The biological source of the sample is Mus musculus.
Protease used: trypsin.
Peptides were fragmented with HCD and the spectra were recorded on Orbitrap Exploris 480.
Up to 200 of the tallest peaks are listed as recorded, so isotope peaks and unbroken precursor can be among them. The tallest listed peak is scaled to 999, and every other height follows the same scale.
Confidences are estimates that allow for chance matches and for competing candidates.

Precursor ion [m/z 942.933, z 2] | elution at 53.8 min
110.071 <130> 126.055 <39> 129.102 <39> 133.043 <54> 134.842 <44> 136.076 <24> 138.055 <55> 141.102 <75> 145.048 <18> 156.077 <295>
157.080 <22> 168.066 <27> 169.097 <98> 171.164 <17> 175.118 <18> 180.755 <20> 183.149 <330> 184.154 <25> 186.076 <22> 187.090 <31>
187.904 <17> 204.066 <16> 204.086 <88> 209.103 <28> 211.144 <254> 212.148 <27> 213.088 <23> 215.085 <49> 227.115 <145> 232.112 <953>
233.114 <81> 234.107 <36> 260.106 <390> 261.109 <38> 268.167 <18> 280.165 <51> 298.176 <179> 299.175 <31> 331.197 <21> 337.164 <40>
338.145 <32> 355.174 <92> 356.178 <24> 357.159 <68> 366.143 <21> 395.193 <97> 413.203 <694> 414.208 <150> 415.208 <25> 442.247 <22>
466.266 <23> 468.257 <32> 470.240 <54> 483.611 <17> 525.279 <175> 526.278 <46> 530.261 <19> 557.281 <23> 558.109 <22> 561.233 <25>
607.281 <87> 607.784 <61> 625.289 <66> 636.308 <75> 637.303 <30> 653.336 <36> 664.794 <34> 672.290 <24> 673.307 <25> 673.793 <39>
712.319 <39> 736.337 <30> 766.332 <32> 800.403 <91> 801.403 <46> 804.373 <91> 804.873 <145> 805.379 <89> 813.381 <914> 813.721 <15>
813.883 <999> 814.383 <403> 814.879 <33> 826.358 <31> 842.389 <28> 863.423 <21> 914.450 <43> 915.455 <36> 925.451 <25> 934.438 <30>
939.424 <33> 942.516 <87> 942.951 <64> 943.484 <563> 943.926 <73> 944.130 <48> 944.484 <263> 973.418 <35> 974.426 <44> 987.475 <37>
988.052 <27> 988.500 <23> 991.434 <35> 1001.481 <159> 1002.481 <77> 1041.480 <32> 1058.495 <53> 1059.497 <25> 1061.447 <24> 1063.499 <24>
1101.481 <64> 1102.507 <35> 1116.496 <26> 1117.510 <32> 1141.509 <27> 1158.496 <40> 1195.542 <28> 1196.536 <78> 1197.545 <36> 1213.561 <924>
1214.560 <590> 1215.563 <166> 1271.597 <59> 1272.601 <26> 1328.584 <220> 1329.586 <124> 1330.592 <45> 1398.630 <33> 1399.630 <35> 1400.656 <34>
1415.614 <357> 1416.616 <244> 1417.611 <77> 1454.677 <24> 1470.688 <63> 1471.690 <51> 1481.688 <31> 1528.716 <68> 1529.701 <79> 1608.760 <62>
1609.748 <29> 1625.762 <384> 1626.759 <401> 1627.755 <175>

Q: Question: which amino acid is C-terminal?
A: H (histidine).

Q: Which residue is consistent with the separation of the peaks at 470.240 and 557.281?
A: Subtraction gives 87.041, which matches the residue mass of serine (S) (87.032).

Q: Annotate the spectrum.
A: {"156.077": "y1", "227.115": "y2", "355.174": "y3", "468.257": "y4", "525.279": "y5", "653.336": "y6", "800.403": "y7", "914.450": "y8", "1001.481": "y9", "1116.496": "y10", "1213.561": "y11", "607.281": "y11(2+)", "1328.584": "y12", "664.794": "y12(2+)", "1415.614": "y13", "1528.716": "y14", "1625.762": "y15", "813.381": "y15(2+)", "260.106": "b2", "357.159": "b3", "470.240": "b4", "557.281": "b5", "672.290": "b6", "209.103": "y2-18", "337.164": "y3-18", "338.145": "y3-17", "636.308": "y6-17", "1195.542": "y11-18", "1196.536": "y11-17", "804.373": "y15-18(2+)", "804.873": "y15-17(2+)", "133.043": "a1", "232.112": "a2", "442.247": "a4", "183.149": "int PL-28", "211.144": "int PL", "213.088": "int DP", "280.165": "int PLS-18", "298.176": "int PLS", "413.203": "int PLSD", "561.233": "int PDSNF", "110.071": "Imm-H", "157.080": "y1 iso1", "184.154": "int PL-28 iso1", "212.148": "int PL iso1", "233.114": "a2 iso1", "261.109": "b2 iso1", "356.178": "y3 iso1", "414.208": "int PLSD iso1", "415.208": "int PLSD iso2", "526.278": "y5 iso1", "607.784": "y11(2+) iso1", "801.403": "y7 iso1", "805.379": "y15-17(2+) iso1", "813.883": "y15(2+) iso1", "814.383": "y15(2+) iso2", "814.879": "y15(2+) iso3", "915.455": "y8 iso1", "1002.481": "y9 iso1", "1197.545": "y11-17 iso1", "1214.560": "y11 iso1", "1215.563": "y11 iso2", "1329.586": "y12 iso1", "1330.592": "y12 iso2", "1416.616": "y13 iso1", "1417.611": "y13 iso2", "1626.759": "y15 iso1", "1627.755": "y15 iso2"}

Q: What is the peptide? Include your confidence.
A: C(+57.02)VPLSDPDSNFQGLQAH
ID confidence: secure, 99%

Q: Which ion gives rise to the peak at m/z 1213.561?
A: That peak, m/z 1213.561, is y11: the last 11 residues (PDSNFQGLQAH), charge 1+.

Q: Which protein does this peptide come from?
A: GDH/6PGL endoplasmic bifunctional protein (H6pd, Q8CFX1), residues 621 to 637.

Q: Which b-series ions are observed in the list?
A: b2, b3, b4, b5 and b6.